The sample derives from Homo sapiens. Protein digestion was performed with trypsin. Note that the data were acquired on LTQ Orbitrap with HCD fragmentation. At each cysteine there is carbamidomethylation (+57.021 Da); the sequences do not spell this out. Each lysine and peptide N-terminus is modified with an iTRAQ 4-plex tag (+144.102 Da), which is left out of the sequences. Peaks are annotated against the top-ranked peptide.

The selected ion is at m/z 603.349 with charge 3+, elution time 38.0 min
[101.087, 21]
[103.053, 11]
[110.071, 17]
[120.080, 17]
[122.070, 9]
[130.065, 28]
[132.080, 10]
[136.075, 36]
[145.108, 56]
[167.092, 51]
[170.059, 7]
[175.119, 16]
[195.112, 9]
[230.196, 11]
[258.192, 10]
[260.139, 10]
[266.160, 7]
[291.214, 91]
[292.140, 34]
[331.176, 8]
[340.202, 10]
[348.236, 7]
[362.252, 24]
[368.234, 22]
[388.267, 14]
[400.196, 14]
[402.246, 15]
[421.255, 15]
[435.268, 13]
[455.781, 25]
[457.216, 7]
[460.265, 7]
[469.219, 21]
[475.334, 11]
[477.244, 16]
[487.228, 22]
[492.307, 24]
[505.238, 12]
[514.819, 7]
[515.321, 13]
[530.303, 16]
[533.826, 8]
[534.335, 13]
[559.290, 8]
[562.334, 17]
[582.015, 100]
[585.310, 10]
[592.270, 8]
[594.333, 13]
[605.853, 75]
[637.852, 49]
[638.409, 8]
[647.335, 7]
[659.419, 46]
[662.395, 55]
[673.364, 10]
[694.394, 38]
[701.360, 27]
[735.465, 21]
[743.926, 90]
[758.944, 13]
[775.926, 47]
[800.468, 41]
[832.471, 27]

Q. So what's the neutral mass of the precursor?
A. Applying (m/z − 1.00728) × 3 yields 1807.025 Da.

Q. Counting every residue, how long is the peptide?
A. 14 residues long.

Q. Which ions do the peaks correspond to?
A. y1 +K 291.214, y2 +A 362.252, y3 +L 475.334, y5 +PS 659.419, y8(2+) +APR 492.307, y10(2+) +GM(+15.99) 594.333, y11(2+) +S 637.852, y12(2+) +I 694.394, y13(2+) +Y 775.926, b1 +I 258.192, b2 +Y 421.255, b3 +I 534.335, y10-64(2+) 562.334, y11-64(2+) 605.853, y12-64(2+) 662.395, y13-64(2+) 743.926, b7-64 832.471, a1 230.196, prec-64(3+) 582.015, imm(Y) 136.075, whole tag 145.108

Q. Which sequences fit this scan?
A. IYISGM(+15.99)APRPSLAK
Match probability: 0.99
Alternative assignments: none

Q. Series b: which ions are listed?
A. b1, b2 and b3.

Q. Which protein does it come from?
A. Vitronectin (VTN, P04004), residues 354 to 367.